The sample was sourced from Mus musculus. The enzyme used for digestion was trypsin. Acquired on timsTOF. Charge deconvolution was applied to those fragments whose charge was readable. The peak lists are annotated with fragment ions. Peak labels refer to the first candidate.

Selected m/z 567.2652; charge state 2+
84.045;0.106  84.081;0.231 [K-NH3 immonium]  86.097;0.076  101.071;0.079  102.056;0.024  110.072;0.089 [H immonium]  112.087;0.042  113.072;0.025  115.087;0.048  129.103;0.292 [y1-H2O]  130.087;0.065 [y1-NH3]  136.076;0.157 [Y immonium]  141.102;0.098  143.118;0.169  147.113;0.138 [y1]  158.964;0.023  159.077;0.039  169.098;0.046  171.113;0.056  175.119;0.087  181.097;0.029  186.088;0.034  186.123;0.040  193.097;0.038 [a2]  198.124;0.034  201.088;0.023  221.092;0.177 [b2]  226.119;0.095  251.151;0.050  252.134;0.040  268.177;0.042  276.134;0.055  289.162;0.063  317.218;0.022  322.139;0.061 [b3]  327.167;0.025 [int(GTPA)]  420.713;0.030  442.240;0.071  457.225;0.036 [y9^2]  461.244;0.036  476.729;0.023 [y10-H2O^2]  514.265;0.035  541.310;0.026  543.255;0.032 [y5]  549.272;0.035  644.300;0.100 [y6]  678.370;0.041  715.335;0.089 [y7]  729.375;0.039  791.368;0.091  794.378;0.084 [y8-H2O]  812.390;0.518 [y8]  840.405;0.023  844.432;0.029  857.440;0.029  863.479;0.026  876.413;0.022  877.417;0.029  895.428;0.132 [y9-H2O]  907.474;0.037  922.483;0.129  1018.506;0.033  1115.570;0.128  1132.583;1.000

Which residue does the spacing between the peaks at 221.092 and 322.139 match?
The two peaks differ by 101.047; this matches threonine (T), residue mass 101.048.

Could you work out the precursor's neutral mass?
The neutral mass is 1132.516 Da, from (m/z − 1.00728) × 2.

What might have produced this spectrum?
{"YGTPATSGHDK": "confident"}

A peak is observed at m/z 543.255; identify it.
The peak at m/z 543.255 belongs to y5, i.e. the last 5 residues (SGHDK), charge 1+.

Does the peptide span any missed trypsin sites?
Zero missed sites.

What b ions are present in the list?
b2 and b3.